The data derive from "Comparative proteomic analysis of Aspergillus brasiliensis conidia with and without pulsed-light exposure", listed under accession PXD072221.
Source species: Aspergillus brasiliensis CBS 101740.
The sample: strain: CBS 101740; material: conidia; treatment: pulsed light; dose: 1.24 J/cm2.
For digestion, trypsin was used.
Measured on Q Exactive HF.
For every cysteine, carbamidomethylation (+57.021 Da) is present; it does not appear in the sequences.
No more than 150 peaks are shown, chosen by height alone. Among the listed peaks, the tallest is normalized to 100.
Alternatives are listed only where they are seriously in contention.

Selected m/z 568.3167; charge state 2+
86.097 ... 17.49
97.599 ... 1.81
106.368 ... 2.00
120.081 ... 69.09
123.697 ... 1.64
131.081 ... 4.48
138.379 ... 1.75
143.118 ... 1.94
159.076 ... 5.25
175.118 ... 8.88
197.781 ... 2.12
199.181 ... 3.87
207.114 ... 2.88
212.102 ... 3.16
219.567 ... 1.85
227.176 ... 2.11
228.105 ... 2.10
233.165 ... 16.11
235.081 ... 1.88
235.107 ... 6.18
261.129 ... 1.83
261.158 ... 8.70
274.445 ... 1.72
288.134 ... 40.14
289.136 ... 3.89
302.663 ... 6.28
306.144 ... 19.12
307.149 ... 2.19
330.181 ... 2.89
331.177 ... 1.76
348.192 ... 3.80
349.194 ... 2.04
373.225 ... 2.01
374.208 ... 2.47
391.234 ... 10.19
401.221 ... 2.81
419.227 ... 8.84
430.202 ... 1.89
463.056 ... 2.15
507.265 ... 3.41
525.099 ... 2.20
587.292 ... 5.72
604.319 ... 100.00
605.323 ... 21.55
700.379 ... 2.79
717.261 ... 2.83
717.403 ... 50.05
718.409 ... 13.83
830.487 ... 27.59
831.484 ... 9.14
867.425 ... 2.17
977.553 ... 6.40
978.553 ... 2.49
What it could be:
1. ASFILPNFAR - 0.99
Modifications: none | Chemical formula: C54H82N14O13 | Theoretical neutral mass: 1134.6186 Da | Bond coverage: 6 of 9 | Protein: PABS domain-containing protein (ASPBRDRAFT_194500, A0A1L9UP84) | Protein positions: 279-288 | Organism: Aspergillus brasiliensis | Measured neutral mass: 1134.619 Da
What each peak is:
  86.10 Imm-L/I
  120.08 Imm-F
  131.08 a2+
  159.08 b2+
  175.12 y1+
  199.18 int(IL-CO)
  207.11 int(SF-CO)
  212.10 int(PN)
  227.18 int(IL)
  233.17 int(FI-CO)
  235.11 int(SF)
  261.16 int(FI)
  288.13 b3-H2O+
  289.14 b3-H2O+ 13C
  302.66 y5++
  306.14 b3+
  307.15 b3+ 13C
  330.18 int(SFI-H2O)
  348.19 int(SFI)
  349.19 int(SFI) 13C
  391.23 a4+
  401.22 b4-H2O+
  419.23 b4+
  507.27 y4+
  587.29 y5-NH3+
  604.32 y5+
  605.32 y5+ 13C
  700.38 y6-NH3+
  717.40 y6+
  718.41 y6+ 13C
  830.49 y7+
  831.48 y7+ 13C
  977.55 y8+
  978.55 y8+ 13C